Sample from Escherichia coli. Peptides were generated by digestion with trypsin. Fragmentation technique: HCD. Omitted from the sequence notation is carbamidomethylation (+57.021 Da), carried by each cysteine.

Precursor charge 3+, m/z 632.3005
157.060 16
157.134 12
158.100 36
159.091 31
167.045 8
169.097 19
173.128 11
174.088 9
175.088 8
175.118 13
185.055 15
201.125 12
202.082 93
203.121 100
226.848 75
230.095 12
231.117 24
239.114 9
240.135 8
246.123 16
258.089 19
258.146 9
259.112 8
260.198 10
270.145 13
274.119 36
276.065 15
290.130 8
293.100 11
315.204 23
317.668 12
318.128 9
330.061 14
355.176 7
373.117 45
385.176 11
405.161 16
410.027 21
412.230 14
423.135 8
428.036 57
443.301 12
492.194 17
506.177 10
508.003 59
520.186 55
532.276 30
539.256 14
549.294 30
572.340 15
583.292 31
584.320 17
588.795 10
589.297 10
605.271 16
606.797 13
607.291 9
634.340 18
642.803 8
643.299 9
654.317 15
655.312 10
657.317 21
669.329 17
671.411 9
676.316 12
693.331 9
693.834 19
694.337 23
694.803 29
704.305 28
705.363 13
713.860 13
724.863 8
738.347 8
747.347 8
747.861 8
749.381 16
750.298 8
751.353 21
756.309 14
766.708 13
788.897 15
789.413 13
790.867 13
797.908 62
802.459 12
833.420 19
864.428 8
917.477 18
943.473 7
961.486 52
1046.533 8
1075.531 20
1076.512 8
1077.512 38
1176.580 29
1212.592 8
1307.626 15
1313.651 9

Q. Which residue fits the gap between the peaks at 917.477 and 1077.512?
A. Gap of 160.035 observed, consistent with residue mass 160.031 for cysteine (C) with carbamidomethylation.

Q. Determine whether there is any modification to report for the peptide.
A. No, none to report.

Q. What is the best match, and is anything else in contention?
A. SNISWMVCDMVEKPAK 99%

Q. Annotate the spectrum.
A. b2 202.08, y9 1077.51, W immonium 159.09, y10 1176.58, y3 315.20, y8 917.48, int SWM 405.16, b2-NH3 185.06, y11++ 654.32, y5 572.34, y11 1307.63, y9++ 539.26, y13++ 790.87, y7 802.46, y2-NH3 201.13, y4 443.30, b4-NH3 385.18, int MVCD 506.18, y10++ isotope 589.30, y10++ 588.80, a2 174.09, y6 671.41, y12-H2O++ 738.35, y12++ 747.35

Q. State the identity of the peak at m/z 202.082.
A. It is b2 at m/z 202.082: the first 2 residues (SN), charge 1+.

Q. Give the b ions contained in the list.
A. b2.